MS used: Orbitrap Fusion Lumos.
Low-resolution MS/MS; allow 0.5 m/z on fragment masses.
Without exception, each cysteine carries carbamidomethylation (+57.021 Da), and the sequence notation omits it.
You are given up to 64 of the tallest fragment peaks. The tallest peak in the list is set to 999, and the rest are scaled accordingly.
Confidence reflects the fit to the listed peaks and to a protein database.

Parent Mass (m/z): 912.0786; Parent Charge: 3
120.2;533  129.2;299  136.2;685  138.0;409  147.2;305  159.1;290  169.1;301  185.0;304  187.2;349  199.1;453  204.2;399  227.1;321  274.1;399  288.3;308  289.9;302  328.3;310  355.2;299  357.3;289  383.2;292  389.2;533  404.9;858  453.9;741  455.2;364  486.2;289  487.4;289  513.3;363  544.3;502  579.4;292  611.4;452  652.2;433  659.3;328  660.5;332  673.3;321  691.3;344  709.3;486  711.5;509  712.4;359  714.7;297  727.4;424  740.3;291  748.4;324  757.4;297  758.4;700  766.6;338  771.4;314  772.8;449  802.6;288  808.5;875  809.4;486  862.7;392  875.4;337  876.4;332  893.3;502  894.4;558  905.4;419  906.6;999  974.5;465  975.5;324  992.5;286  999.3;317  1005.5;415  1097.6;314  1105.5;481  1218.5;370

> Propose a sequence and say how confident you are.
1) HGGEDYVFSLLTGYCEPPTGVS(ph)LR	98%

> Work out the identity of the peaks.
288.3 is y2 | 455.2 is y3 | 611.4 is y5 | 712.4 is y6 | 809.4 is y7 | 906.6 is y8 | 659.3 is b6 | 758.4 is b7 | 905.4 is b8 | 992.5 is b9 | 1105.5 is b10 | 1218.5 is b11 | 660.5 is b12^2 | 357.3 is y3-H3PO4 | 513.3 is y5-H3PO4 | 711.5 is y7-H3PO4 | 808.5 is y8-H3PO4 | 1097.6 is y10-H3PO4 | 740.3 is b7-H2O | 974.5 is b9-H2O | 120.2 is imm F | 136.2 is imm Y | 975.5 is b9-H2O iso1

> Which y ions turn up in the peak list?
y2, y3, y5, y6, y7 and y8.

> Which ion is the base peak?
That peak, m/z 906.6, is y8: the last 8 residues (PPTGVSLR), charge 1+.

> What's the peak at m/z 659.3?
The identity of the m/z 659.3 peak is b6: the first 6 residues (HGGEDY), charge 1+.